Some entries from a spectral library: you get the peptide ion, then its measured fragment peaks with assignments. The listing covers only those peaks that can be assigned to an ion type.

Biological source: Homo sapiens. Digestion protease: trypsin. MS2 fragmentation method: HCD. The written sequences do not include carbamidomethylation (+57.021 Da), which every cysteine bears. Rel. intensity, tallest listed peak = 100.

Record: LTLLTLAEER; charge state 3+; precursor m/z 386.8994
158.0942; 3% [y1-17],
173.0947; 3% [internal AE-28],
175.1204; 28% [y1],
187.1458; 29% [a2],
197.1299; 14% [b2-18],
201.0886; 4% [internal AE],
215.1414; 29% [b2],
252.6268; 4% [y4^2],
304.1640; 60% [y2],
310.2157; 41% [b3-18],
328.2276; 13% [b3],
415.1948; 4% [y3-18],
429.2743; 4% [internal TLLT],
433.2083; 56% [y3],
504.2461; 100% [y4],
524.3503; 7% [b5-18],
617.3318; 19% [y5],
718.3805; 18% [y6]
Conf.: very strong, 99%

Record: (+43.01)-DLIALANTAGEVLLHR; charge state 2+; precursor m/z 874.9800
175.1191; 14% [y1],
185.1280; 4% [internal IA],
229.1182; 3% [internal EV],
272.1237; 61% [b2],
298.2106; 4% [internal LIA],
312.1772; 13% [y2],
357.2120; 13% [a3],
367.2000; 3% [b3-18],
385.2072; 74% [b3],
425.2604; 10% [y3],
456.2438; 100% [b4],
538.3430; 9% [y4],
569.3300; 23% [b5],
590.8252; 3% [y11^2],
637.4137; 5% [y5],
640.3659; 9% [b6],
647.3624; 3% [y12^2],
682.8895; 4% [y13^2],
683.3864; 4% [y13^2 iso1],
823.4751; 30% [y7],
837.4454; 3% [b8-18],
855.4584; 3% [b8],
866.4791; 5% [parent-17^2],
894.5121; 29% [y8],
995.5601; 16% [y9],
996.5648; 17% [y9 iso1],
1092.5802; 13% [y10-17],
1109.6030; 64% [y10],
1163.6119; 13% [y11-17],
1180.6412; 80% [y11],
1276.6920; 10% [y12-17],
1293.7281; 34% [y12],
1347.7308; 9% [y13-17],
1364.7634; 45% [y13]
Conf.: strong, 90%

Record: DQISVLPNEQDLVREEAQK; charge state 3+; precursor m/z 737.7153
101.0711; 3% [immonium Q],
129.1025; 6% [y1-18],
130.0862; 5% [y1-17],
147.1126; 9% [y1],
159.1126; 7% [internal SV-28],
187.1078; 10% [internal SV],
201.1236; 5% [internal IS],
212.1031; 6% [internal PN],
216.0979; 6% [a2],
226.0820; 8% [b2-18],
227.0664; 17% [b2-17],
244.0928; 100% [b2],
258.1451; 4% [y2-17],
275.1707; 4% [y2],
282.1809; 9% [internal ISV-18],
300.1915; 8% [internal ISV],
341.1450; 4% [internal PNE],
346.2079; 7% [y3],
357.1771; 12% [b3],
426.1974; 13% [b4-18],
444.2078; 5% [b4],
475.2479; 3% [y4],
525.2667; 8% [b5-18],
584.2271; 4% [internal PNEQD],
729.8666; 6% [y12^2],
760.3917; 5% [y6],
769.3828; 3% [y13-18^2],
769.8757; 10% [y13-17^2],
778.3890; 83% [y13^2],
826.4204; 4% [y14-17^2],
834.9315; 31% [y14^2],
835.4338; 40% [y14^2 iso1],
884.4599; 6% [y15^2],
927.9800; 34% [y16^2],
972.5407; 5% [y8],
984.5244; 16% [y17^2],
1458.7186; 3% [y12],
1555.7697; 15% [y13]
Conf.: very strong, 99%